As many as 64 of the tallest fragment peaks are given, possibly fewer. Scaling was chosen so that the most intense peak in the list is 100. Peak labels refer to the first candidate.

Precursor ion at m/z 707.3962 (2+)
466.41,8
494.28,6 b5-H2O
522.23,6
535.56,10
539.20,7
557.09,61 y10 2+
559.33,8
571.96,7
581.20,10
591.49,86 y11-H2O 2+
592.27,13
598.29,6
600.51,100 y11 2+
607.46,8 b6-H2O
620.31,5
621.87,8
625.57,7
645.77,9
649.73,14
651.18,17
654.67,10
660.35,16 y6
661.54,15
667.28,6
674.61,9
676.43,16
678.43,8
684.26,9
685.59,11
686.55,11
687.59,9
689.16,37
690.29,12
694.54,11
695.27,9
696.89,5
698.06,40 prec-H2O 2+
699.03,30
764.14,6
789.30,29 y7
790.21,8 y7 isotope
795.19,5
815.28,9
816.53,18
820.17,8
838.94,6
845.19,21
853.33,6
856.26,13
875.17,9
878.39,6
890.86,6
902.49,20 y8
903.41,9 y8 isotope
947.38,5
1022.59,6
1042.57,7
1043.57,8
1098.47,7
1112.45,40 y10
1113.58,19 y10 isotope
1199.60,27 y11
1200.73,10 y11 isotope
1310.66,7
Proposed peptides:
* ITSPLLEPTSVEK | 0.98
Mods: none; Molecular formula: C63H108N14O22; Calculated monoisotopic mass: 1412.7763 Da; Precursor mass error: +1.1 ppm; Explained intensity: 49%; Observed mass: 1412.778 Da

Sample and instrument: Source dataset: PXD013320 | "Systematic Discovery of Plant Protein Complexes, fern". The sample is from Ceratopteris richardii. The protein sample was treated with trypsin for digestion. The spectra were recorded on Orbitrap Fusion. Fragment tolerance: 0.5 m/z.